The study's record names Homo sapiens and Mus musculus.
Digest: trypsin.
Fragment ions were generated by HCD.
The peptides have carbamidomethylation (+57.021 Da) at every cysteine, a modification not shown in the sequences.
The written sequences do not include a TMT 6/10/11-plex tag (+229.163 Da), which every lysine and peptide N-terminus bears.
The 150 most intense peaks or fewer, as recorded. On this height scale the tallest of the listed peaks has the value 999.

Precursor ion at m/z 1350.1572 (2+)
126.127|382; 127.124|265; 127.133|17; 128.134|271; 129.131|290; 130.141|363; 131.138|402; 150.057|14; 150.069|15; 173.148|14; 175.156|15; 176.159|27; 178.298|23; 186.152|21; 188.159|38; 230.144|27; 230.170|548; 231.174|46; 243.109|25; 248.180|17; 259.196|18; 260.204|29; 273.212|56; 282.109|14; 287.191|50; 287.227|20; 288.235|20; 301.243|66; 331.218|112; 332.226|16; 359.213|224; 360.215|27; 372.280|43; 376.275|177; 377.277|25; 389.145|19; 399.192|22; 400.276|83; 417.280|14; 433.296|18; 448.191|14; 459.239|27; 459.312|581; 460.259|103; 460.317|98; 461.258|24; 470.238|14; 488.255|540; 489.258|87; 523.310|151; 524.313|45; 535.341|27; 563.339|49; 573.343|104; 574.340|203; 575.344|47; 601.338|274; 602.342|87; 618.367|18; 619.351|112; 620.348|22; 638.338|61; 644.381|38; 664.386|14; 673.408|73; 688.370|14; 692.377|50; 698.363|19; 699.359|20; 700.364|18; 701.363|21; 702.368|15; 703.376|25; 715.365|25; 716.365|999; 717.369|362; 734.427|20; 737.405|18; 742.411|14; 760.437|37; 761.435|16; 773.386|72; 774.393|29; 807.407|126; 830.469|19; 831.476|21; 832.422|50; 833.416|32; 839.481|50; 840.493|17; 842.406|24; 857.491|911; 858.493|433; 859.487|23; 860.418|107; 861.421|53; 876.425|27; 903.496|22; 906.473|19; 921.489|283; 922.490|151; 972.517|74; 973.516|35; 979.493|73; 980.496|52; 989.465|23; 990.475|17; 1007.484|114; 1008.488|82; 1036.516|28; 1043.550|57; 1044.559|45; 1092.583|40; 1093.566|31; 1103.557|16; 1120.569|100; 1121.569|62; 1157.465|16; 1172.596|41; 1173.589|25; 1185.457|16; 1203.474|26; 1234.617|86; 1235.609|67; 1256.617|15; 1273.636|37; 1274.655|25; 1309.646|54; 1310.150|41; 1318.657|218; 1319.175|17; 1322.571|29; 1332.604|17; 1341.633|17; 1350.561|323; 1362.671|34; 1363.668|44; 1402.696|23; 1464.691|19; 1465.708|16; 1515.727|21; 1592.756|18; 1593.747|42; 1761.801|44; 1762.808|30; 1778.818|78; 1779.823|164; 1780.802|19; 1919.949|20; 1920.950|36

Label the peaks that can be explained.
reporter = 126.13, reporter = 127.12, reporter = 127.13, reporter = 128.13, reporter = 129.13, reporter = 130.14, reporter = 131.14, whole tag = 230.17, whole tag M+1 = 231.17, NQ internal = 243.11, a1 = 331.22, b1 = 359.21, b1 M+1 = 360.22, y1 = 376.28, y1 M+1 = 377.28, y2-64 = 459.31, a2 = 460.26, y2-64 M+1 = 460.32, a2 M+1 = 461.26, b2 = 488.26, b2 M+1 = 489.26, y2 = 523.31, y2 M+1 = 524.31, a3 = 573.34, y3-64 = 574.34, y3-64 M+1 = 575.34, b3 = 601.34, b3 M+1 = 602.34, y3 = 638.34, y4-64 = 673.41, a4 = 688.37, b4 = 716.37, b4 M+1 = 717.37, y4 = 737.41, y5-64 = 760.44, y5-64 M+1 = 761.44, b5 = 773.39, b5 M+1 = 774.39, y5-17 = 807.41, a6 = 832.42, b6-18 = 842.41, y6-64 = 857.49, y6-64 M+1 = 858.49, b6 = 860.42, b6 M+1 = 861.42, y6 = 921.49, y6 M+1 = 922.49, y7-64 = 972.52, y7-64 M+1 = 973.52, a7 = 979.49, a7 M+1 = 980.50, b7 = 1007.48, b7 M+1 = 1008.49, y7 = 1036.52, y8-64 = 1043.55, y8-64 M+1 = 1044.56, a8 = 1092.58, b8 = 1120.57, b8 M+1 = 1121.57, y9-64 = 1172.60, y9-64 M+1 = 1173.59, b9 = 1234.62, prec-17(2+) = 1341.63, b10 = 1362.67, b10 M+1 = 1363.67, b12 = 1592.76, b14-17 = 1761.80, b14-17 M+1 = 1762.81, b14 = 1778.82, b14 M+1 = 1779.82, y16-64 = 1919.95, y16-64 M+1 = 1920.95

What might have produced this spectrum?
1. EELN[Deamidated]GSFLNQTEADPSVDM[Oxidation]K - confident, 99%

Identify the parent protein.
Serine/arginine repetitive matrix protein 2 (Srrm2, Q8BTI8, Mus musculus), residues 1310 to 1329.

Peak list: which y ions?
y1, y2, y3, y4, y6 and y7.